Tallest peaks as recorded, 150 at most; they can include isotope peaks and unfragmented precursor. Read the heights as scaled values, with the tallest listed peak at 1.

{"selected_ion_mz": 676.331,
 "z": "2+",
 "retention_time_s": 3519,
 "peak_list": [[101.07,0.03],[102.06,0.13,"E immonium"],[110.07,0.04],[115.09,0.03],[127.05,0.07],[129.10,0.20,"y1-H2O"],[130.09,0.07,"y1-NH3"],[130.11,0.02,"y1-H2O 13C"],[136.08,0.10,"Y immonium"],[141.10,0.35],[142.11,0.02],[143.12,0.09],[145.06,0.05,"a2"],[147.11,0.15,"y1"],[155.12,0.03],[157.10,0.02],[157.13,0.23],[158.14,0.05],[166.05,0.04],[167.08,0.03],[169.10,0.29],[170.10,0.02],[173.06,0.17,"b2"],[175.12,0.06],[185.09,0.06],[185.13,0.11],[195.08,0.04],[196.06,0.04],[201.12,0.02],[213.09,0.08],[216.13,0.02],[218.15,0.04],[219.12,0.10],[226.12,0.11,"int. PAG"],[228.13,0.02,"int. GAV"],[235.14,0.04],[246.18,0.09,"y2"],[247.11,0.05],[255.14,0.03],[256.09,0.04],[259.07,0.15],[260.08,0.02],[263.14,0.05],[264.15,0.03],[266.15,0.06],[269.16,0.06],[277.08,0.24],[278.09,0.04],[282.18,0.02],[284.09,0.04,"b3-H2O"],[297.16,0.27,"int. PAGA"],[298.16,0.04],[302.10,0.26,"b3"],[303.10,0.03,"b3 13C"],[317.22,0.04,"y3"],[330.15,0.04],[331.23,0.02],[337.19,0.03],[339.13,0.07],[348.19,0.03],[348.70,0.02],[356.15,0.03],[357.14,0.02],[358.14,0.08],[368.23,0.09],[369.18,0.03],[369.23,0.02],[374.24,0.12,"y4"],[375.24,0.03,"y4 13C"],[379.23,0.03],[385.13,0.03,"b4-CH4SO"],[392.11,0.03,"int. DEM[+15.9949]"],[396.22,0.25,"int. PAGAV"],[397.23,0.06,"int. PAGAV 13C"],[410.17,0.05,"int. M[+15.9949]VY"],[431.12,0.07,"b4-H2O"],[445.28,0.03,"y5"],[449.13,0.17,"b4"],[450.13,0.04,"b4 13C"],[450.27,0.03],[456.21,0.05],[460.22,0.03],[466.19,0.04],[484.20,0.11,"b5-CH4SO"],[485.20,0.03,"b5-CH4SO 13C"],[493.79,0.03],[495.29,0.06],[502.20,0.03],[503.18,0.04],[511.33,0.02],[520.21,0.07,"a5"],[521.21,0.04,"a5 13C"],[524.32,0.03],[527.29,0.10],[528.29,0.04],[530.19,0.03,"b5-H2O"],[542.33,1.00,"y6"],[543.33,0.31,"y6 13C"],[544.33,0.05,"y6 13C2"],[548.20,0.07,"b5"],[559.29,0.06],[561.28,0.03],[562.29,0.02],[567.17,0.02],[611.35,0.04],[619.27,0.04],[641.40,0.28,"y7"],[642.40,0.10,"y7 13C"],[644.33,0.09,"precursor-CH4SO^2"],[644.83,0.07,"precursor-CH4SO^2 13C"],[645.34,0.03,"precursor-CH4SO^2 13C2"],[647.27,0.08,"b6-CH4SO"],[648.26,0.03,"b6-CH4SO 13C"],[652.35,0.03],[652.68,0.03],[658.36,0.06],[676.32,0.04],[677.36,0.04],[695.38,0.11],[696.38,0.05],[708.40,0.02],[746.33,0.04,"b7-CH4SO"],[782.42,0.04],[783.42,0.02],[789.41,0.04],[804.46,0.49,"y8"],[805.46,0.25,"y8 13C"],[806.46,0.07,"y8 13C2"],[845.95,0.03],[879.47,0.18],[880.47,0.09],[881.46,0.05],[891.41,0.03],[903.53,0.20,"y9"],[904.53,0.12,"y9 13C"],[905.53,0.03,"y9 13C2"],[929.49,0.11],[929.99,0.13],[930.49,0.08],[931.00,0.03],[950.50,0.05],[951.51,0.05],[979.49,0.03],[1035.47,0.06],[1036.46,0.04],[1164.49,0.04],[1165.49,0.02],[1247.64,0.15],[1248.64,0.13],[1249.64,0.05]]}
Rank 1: GDEM[+15.9949]VYVPAGAVK
Certainty: 99%
PTMs: oxidation on M4
Formula: C59H94N14O20S
Monoisotopic mass: 1350.6490 Da
Share of listed intensity explained: 52%
Cleavages seen: 11 of 12
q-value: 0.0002
Measured neutral mass: 1350.647 Da

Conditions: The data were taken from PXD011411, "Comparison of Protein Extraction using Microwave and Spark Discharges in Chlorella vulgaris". The biological source of the sample is Chlorella vulgaris. Proteins were subjected to digestion with trypsin. Fragmentation: HCD; instrument: Q Exactive.